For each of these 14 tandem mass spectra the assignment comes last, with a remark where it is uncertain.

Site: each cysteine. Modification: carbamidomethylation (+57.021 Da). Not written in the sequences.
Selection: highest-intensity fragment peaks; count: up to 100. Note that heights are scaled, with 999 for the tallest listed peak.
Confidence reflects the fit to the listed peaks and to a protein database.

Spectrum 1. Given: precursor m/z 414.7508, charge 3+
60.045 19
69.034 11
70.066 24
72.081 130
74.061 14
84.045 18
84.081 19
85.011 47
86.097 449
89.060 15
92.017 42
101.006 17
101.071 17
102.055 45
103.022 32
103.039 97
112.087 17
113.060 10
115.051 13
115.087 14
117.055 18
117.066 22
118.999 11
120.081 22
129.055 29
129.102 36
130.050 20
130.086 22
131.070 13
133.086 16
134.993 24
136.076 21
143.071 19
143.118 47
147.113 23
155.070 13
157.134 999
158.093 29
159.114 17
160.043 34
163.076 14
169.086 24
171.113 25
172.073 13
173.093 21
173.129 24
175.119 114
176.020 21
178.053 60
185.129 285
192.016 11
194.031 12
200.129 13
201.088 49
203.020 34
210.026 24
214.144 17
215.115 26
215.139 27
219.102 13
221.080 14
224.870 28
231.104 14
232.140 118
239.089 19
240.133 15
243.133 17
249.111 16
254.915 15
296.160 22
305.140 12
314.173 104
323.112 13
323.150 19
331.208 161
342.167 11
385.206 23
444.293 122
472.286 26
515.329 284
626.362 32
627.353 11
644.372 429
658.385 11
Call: no peptide assigned
Measured neutral mass: 1241.231 Da

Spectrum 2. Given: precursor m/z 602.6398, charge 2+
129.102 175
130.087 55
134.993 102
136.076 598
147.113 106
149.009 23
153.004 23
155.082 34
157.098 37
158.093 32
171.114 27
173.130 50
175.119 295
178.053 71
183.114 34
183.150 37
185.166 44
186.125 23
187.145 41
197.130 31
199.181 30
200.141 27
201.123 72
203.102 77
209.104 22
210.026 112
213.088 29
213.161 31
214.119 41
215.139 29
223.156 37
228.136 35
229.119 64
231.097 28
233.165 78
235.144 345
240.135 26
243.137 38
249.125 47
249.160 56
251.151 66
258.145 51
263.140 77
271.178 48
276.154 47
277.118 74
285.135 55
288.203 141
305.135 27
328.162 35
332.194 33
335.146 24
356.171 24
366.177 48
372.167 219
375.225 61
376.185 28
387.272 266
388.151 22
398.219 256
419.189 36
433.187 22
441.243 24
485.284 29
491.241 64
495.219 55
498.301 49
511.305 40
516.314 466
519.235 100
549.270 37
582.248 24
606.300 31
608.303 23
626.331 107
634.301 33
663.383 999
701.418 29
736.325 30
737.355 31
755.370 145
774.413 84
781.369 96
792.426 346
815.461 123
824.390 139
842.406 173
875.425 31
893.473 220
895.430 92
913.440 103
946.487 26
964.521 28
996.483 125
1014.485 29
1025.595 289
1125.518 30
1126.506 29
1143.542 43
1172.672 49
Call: none found
Measured neutral mass: 1203.265 Da

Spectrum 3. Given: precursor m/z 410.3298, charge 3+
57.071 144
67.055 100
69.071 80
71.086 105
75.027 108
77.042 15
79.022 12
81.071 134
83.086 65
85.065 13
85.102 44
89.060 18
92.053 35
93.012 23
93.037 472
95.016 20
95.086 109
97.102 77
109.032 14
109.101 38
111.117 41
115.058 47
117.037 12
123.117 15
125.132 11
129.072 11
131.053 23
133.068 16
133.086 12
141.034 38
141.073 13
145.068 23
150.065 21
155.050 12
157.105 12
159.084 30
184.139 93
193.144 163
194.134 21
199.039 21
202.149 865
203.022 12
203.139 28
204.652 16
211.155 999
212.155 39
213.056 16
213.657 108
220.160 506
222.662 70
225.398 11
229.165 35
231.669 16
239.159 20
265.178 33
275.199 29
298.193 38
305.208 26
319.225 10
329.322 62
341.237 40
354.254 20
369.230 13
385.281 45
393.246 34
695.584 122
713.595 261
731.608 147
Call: unknown
Measured neutral mass: 1227.968 Da

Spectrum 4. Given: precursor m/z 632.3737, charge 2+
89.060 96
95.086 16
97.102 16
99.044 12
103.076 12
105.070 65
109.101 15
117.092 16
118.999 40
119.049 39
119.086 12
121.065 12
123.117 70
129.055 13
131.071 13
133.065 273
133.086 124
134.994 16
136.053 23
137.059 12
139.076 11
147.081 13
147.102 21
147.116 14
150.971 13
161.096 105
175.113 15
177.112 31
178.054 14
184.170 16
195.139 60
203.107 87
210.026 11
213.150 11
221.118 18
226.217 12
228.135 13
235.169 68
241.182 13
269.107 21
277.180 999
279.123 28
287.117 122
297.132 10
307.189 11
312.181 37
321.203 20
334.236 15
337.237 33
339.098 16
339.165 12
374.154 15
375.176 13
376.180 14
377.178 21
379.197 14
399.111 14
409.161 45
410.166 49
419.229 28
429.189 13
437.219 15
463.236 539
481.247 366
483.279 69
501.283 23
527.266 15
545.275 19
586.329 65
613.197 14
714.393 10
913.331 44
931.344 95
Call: unidentified
Measured neutral mass: 1262.733 Da

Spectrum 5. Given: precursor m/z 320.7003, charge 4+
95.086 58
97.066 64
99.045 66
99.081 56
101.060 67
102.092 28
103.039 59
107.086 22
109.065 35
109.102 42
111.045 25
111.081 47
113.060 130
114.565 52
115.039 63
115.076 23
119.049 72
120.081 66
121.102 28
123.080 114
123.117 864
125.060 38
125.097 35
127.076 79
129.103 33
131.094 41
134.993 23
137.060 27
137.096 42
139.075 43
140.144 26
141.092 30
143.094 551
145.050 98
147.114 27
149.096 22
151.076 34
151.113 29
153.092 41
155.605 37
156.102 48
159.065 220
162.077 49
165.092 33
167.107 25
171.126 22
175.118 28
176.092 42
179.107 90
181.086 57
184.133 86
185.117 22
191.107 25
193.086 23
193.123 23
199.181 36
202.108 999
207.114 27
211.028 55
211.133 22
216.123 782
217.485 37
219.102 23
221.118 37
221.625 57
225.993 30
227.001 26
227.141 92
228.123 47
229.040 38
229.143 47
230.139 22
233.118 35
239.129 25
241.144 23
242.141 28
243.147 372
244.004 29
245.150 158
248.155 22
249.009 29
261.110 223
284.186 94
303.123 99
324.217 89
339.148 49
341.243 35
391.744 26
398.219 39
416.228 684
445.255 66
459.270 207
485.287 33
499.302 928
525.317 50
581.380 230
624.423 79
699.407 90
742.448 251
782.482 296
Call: unassigned
Measured neutral mass: 1278.772 Da

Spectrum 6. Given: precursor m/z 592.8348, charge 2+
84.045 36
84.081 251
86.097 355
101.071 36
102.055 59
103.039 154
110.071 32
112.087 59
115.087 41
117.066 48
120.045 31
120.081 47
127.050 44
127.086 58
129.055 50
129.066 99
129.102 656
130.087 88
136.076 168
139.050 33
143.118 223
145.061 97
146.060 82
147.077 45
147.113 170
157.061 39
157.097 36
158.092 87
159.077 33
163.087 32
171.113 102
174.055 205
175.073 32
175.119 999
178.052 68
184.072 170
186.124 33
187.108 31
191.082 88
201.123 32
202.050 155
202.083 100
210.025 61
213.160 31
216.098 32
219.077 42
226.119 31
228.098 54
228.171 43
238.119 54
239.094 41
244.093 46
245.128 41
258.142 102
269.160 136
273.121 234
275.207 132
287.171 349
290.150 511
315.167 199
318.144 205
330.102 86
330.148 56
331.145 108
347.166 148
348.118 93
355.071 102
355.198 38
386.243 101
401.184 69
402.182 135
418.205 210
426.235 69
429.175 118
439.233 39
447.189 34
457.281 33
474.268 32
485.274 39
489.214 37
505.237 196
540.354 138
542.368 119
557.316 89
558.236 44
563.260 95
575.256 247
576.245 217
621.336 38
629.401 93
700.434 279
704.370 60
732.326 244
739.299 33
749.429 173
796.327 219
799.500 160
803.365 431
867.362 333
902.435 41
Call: none found
Measured neutral mass: 1183.655 Da

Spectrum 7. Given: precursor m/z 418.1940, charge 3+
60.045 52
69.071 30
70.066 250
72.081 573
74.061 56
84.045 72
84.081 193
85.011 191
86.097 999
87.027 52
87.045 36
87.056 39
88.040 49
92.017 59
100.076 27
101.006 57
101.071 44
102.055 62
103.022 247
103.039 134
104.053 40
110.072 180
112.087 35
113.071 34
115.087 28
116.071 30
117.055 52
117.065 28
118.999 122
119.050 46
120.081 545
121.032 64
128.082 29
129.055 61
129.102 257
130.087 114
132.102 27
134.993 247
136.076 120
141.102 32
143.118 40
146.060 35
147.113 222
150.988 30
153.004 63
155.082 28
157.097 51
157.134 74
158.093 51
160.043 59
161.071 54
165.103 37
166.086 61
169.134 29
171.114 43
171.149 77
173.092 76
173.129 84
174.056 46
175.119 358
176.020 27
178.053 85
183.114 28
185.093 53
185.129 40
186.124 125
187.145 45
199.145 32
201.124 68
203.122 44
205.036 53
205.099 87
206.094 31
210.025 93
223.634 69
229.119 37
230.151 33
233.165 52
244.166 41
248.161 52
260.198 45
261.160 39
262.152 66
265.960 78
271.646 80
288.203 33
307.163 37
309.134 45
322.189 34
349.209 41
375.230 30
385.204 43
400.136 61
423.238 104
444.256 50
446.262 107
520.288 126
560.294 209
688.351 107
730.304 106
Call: no reliable match
Measured neutral mass: 1251.560 Da

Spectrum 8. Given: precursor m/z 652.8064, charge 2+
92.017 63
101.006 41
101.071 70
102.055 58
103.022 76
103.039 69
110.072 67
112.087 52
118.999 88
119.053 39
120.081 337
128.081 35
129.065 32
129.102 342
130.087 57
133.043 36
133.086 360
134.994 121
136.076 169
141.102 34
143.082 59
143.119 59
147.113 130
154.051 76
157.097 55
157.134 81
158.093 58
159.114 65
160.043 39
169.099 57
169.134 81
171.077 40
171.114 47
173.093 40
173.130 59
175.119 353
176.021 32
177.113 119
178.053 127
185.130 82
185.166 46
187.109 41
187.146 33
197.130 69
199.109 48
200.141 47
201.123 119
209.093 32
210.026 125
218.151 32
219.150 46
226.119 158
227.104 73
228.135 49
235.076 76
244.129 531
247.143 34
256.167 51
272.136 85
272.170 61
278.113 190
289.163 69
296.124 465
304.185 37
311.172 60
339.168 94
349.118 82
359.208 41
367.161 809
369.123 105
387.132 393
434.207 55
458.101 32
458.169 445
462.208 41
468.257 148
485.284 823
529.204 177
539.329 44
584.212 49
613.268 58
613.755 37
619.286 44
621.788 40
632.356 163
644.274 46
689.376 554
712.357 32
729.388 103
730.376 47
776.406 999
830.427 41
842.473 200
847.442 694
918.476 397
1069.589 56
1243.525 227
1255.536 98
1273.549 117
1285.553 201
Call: [Gln->pyro-Glu]-QM[Oxidation]QAAIQSCLR
P(correct): 80%
Measured neutral mass: 1303.598 Da
What each peak is:
* 101.071 = Q immonium
* 112.087 = R-NH3 immonium
* 133.043 = C(cam) immonium
* 158.093 = y1-NH3
* 175.119 = y1
* 256.167 = int. AAI
* 369.123 = b3-H2O
* 387.132 = b3
* 458.169 = b4
* 529.204 = b5
* 776.406 = y6
* 847.442 = y7
* 918.476 = y8

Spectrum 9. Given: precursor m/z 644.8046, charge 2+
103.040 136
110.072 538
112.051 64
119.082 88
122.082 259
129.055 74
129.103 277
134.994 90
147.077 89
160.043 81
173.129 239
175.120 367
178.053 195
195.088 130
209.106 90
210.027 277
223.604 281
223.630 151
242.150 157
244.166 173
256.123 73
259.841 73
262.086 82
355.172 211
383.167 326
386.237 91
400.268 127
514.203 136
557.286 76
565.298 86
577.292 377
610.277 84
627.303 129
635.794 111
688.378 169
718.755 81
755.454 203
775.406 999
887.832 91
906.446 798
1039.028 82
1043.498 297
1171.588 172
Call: SSAHMSSNAIQR
P(correct): 90%
Molecular formula: C50H85N19O19S
Theoretical neutral mass: 1287.5990 Da
Precursor error: -3.4 ppm
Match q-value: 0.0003
Organism: Saccharomyces cerevisiae
Measured neutral mass: 1287.595 Da
Stretches of unproven order: S1-A3, S7-Q11
What each peak is:
* 110.072 = H immonium
* 147.077 = a2
* 175.120 = y1
* 242.150 = int. IQ
* 355.172 = a4
* 383.167 = b4
* 514.203 = b5
* 635.794 = precursor-H2O++
* 688.378 = y6
* 775.406 = y7
* 906.446 = y8
* 1043.498 = y9

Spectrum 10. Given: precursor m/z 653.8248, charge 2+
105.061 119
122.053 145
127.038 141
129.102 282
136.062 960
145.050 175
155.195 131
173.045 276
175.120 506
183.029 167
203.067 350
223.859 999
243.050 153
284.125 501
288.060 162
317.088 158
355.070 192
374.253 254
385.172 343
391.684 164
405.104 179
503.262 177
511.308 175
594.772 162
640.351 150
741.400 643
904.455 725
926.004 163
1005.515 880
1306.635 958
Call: DSVTYTEHAKR
P(correct): 99%
Molecular formula: C55H87N17O20
Theoretical neutral mass: 1305.6313 Da
Precursor error: +2.8 ppm
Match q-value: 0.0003
Organism: Saccharomyces cerevisiae
Measured neutral mass: 1305.635 Da
Stretches of unproven order: D1-S2, A9-K10
What each peak is:
* 175.120 = y1
* 203.067 = b2
* 284.125 = b3-H2O
* 374.253 = y3
* 385.172 = b4-H2O
* 503.262 = y8++
* 511.308 = y4
* 640.351 = y5
* 741.400 = y6
* 904.455 = y7
* 1005.515 = y8
* 1306.635 = precursor

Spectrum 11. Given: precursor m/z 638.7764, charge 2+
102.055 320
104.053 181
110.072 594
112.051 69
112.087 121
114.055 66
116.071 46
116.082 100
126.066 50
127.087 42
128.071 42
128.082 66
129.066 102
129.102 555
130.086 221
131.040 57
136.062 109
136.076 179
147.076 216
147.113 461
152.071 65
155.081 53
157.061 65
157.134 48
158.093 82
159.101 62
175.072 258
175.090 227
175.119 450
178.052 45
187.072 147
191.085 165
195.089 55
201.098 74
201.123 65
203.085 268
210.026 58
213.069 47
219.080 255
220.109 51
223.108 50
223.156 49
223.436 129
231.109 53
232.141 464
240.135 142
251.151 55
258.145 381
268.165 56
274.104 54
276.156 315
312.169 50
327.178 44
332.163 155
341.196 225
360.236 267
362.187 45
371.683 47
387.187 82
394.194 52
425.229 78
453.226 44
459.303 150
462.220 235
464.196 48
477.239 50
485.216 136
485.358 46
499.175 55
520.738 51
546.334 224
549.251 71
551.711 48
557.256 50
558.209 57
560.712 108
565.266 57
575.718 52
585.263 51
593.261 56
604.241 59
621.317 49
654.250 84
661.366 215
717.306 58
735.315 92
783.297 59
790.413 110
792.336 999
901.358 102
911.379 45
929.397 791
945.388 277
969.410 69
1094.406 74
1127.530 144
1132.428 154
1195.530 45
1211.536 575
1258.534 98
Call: no confident match
Measured neutral mass: 1275.538 Da

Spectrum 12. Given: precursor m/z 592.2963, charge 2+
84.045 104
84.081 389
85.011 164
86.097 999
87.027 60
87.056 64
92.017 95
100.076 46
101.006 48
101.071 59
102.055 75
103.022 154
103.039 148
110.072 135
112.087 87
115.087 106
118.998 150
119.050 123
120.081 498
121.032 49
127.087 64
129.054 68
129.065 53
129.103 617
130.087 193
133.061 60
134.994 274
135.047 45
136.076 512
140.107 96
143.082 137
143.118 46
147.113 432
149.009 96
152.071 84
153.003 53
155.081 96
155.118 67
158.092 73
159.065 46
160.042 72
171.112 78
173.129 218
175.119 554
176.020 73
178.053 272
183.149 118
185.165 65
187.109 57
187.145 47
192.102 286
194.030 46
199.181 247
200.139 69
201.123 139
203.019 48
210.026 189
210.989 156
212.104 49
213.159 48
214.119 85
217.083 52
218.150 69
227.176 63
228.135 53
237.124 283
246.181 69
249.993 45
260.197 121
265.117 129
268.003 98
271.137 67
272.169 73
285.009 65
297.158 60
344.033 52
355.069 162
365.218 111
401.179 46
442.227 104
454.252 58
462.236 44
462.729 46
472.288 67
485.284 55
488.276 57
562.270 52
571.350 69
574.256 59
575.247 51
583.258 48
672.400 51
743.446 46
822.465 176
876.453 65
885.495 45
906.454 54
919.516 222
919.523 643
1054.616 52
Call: unknown
Measured neutral mass: 1182.578 Da

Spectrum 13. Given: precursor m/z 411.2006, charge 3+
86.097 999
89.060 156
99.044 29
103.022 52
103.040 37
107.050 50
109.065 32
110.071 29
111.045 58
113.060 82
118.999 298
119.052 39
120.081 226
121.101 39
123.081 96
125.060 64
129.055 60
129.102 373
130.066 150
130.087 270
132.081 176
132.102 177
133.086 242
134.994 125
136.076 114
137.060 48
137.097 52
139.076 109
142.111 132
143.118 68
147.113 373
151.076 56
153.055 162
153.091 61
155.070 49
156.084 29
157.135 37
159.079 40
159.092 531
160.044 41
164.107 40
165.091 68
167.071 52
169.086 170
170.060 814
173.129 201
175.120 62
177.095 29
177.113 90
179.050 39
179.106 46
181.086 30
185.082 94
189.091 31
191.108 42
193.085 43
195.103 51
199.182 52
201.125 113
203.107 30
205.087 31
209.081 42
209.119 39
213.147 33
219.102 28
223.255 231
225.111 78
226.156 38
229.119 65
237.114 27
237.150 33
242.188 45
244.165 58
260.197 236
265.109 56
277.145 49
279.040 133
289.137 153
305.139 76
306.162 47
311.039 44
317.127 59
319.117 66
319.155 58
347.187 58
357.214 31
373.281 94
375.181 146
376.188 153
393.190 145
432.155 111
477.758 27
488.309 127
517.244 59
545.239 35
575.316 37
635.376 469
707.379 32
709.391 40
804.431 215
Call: no reliable match
Measured neutral mass: 1230.580 Da

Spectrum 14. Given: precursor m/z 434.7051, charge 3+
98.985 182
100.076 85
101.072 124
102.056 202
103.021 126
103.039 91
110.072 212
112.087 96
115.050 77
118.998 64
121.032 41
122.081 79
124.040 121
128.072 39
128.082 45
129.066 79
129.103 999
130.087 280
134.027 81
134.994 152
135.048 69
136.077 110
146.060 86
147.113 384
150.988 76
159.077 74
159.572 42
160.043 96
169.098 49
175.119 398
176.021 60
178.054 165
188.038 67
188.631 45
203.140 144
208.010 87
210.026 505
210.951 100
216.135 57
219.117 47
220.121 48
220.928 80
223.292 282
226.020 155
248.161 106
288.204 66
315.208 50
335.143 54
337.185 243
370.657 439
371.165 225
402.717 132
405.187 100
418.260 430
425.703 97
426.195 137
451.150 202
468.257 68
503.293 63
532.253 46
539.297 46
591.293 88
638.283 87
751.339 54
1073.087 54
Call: no reliable match
Measured neutral mass: 1301.093 Da

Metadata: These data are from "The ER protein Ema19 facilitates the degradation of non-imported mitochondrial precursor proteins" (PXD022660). Organisms in this study: Chlamydomonas reinhardtii and Saccharomyces cerevisiae. The study asks how the ER membrane protein Ema19 affects the fate of mitochondrial precursor proteins that fail to be imported in yeast. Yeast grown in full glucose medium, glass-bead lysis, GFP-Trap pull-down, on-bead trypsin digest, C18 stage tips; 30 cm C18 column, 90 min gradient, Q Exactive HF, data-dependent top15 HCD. The digest was prepared with trypsin. The instrument in this experiment was Q Exactive HF. Processing: isotope clusters collapsed and converted to charge 1; other peaks left as measured.